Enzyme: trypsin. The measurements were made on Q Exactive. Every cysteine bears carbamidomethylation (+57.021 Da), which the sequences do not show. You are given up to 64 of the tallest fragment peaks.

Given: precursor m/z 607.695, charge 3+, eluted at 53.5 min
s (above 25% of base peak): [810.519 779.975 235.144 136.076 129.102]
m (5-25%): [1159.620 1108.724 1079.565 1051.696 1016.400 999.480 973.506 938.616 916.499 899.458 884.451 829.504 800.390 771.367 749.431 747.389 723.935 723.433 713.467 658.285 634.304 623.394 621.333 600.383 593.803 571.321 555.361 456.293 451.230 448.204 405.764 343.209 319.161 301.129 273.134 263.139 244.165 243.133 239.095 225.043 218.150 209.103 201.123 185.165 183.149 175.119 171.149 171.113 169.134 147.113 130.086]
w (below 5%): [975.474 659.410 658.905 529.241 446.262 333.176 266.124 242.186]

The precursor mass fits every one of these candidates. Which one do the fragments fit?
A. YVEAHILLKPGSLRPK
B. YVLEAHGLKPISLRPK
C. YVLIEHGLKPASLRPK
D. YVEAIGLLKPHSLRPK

B, peptide YVLEAHGLKPISLRPK.

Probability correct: 99%
Assigned peaks:
* 136.076 = immonium Y
* 235.144 = a2
* 129.102 = y1-H2O
* 810.519 = y7
* 779.975 = y14^2+
* 600.383 = y5
* 263.139 = b2
* 1108.724 = y10
* 147.113 = y1
* 938.616 = y8
* 623.394 = y11^2+
* 130.086 = y1-NH3
* 171.113 = internal-GL
* 244.165 = y2
* 829.504 = y15^2+
* 723.935 = y13^2+ isotope
* 713.467 = y6
* 209.103 = internal-AH
* 723.433 = y13^2+
* 201.123 = internal-IS
* 243.133 = internal-LE
* 405.764 = y7^2+
* 1051.696 = y9
* 451.230 = internal-LEAH
* 659.410 = y12^2+ isotope
* 242.186 = internal-LK
* 266.124 = internal-AHG
* 658.905 = y12^2+